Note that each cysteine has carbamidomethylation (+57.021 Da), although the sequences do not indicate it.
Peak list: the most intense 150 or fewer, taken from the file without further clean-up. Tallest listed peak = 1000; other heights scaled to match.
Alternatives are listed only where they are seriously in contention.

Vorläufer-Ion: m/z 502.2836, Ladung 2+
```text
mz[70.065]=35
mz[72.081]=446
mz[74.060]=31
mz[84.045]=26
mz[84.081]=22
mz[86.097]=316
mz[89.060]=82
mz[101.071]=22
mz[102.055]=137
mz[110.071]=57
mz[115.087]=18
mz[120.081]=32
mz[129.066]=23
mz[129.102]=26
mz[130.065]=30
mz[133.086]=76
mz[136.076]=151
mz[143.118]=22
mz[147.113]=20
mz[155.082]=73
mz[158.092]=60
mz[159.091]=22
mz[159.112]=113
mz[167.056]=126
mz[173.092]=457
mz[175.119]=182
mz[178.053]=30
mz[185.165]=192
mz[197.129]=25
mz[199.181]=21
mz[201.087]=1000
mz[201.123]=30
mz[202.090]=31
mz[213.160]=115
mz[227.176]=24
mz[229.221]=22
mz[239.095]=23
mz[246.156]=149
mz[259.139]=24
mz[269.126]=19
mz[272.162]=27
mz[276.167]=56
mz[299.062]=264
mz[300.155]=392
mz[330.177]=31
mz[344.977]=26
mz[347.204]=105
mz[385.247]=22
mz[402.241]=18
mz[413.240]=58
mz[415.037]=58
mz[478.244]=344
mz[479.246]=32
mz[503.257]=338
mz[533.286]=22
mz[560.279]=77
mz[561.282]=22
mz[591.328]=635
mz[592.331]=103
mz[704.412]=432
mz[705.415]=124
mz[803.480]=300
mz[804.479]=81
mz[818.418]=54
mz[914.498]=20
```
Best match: AEVIIMATR 99%
Chemical formula: C43H78N12O13S | Share of listed intensity explained: 73% | Bonds covered: 7 of 8 | From protein: Small ribosomal subunit protein uS3 (rps-3, P48152) | Protein's organism: Caenorhabditis elegans | Neutral mass: 1002.553 Da | Stretches of unproven order: A1-E2
Assigned peaks:
ion	m/z
y1	175.119
y2	276.167
y3	347.204
y4	478.244
y5	591.328
y6	704.412
y7	803.480
y7(2+)	402.241
b2	201.087
b3	300.155
b4	413.240
y1-17	158.092
y2-17	259.139
y3-17	330.177
a2	173.092
a3	272.162
a4	385.247
internal VI-28	185.165
internal II-28	199.181
internal VI	213.160
internal II	227.176
immonium V	72.081
immonium T	74.060
immonium E-18	84.045
immonium L/I	86.097
immonium E	102.055
b2+i	202.090
y4+i	479.246
y5+i	592.331
y6+i	705.415
y7+i	804.479

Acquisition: Sample source (organism): Caenorhabditis elegans. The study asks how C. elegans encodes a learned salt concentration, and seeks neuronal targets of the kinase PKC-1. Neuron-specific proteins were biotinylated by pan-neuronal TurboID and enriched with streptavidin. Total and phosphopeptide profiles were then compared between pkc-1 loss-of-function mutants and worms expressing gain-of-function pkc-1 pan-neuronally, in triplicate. Sample conditions: material: whole animals, neuronal proteins labelled by TurboID; genotype: pkc-1(nj3) loss of function; pan-neuronal TurboID; time: young adult; extract: streptavidin-enriched proteins, total peptides. Digested with trypsin. Mass spectrometer: Q Exactive HF. Fragmentation method: HCD.